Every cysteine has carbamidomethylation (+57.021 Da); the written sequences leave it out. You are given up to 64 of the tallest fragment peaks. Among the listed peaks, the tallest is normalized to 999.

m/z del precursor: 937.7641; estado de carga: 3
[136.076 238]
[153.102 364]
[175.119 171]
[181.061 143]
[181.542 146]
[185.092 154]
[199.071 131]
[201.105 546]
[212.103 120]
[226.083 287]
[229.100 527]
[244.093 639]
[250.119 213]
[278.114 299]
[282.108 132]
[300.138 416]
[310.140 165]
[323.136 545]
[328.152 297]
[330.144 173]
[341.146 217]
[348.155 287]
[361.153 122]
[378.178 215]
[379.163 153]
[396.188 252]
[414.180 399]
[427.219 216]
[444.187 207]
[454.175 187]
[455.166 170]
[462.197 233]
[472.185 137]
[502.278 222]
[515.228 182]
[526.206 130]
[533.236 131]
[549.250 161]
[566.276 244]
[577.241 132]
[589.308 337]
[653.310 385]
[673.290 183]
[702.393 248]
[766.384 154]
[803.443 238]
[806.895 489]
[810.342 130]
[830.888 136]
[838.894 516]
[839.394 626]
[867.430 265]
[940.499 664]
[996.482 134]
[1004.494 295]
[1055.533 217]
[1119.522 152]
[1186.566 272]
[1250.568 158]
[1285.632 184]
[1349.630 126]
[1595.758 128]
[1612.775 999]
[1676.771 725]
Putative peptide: ENPMANYTTIPTEVMDHTISPFM[+15.9949]R (confident)
Modified residues: oxidation on M23; Molecular formula: C121H187N31O40S3; Mass error: -0.3 ppm; Bonds covered: 14 of 23
Assignments:
mz,ion
175.119,y1
566.276,y4
653.310,y5
766.384,y6
867.430,y7
1004.494,y8
1119.522,y9
1250.568,y10
1349.630,y11
1676.771,y14
838.894,y14++
996.482,y17++
244.093,b2
341.146,b3
472.185,b4
502.278,y4-CH4SO
549.250,y4-NH3
589.308,y5-CH4SO
702.393,y6-CH4SO
803.443,y7-CH4SO
940.499,y8-CH4SO
1186.566,y10-CH4SO
1285.632,y11-CH4SO
1612.775,y14-CH4SO
806.895,y14-CH4SO++
226.083,b2-H2O
323.136,b3-H2O
454.175,b4-H2O
455.166,b4-NH3
444.187,a4
300.138,internal-PMA
310.140,internal-PTE-H2O
328.152,internal-PTE
361.153,internal-NYT-H2O
379.163,internal-NYT
414.180,internal-NPMA
427.219,internal-PTEV
577.241,internal-PMANY
136.076,Imm-Y
839.394,y14++ iso1

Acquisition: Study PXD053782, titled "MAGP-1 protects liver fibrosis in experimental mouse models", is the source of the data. The sample was sourced from Mus musculus. Conditions of this sample: material: liver extracellular matrix scaffold; genotype: wild type (Mfap2+/+ littermate); treatment: carbon tetrachloride (CCl4) injection; time: 8 weeks of CCl4; extract: decellularized insoluble matrix, in-solution digest. Protease used: trypsin. Data were collected with HCD fragmentation on LTQ Orbitrap Elite.